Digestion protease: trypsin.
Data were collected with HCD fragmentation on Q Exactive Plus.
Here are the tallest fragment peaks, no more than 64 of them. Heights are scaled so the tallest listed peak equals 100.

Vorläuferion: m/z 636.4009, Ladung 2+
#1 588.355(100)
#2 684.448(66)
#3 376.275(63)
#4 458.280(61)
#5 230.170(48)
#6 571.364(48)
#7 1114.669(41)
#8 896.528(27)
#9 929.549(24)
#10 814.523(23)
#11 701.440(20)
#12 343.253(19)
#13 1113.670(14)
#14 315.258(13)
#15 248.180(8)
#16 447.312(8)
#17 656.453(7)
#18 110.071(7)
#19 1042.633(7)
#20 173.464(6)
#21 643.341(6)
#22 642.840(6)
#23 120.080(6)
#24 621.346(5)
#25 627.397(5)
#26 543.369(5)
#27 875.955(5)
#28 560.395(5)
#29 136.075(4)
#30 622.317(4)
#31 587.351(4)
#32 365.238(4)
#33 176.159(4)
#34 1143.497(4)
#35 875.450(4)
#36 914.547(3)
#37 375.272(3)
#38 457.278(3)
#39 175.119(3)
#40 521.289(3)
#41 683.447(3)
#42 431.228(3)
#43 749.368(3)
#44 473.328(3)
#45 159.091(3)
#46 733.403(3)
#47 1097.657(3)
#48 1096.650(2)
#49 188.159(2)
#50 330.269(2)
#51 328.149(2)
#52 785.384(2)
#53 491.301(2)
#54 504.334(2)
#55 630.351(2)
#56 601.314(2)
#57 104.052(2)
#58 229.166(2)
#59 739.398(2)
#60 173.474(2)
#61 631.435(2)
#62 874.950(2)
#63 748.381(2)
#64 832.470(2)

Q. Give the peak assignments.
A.
376.28: y1 +K(tmt)
491.30: y2 +D
588.36: y3 +P
701.44: y4 +I
814.52: y5 +I
929.55: y6 +D
343.25: b1 +(tmt)-I
458.28: b2 +D
571.36: b3 +I
684.45: b4 +I
896.53: b6 +PD
315.26: a1
543.37: a3
656.45: a4
627.40: parent-18^2+
230.17: whole tag

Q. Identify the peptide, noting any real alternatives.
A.
#1 (tmt)-IDIIPDK(tmt) - almost certain

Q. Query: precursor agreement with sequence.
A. Theoretical m/z 636.4024; mass error -2.3 ppm.

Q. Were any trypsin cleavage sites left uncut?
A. No missed cleavages.

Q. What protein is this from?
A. Heat shock protein hsp90-like protein (CTHT_0068330, G0SH15, Chaetomium thermophilum), residues 65 to 71.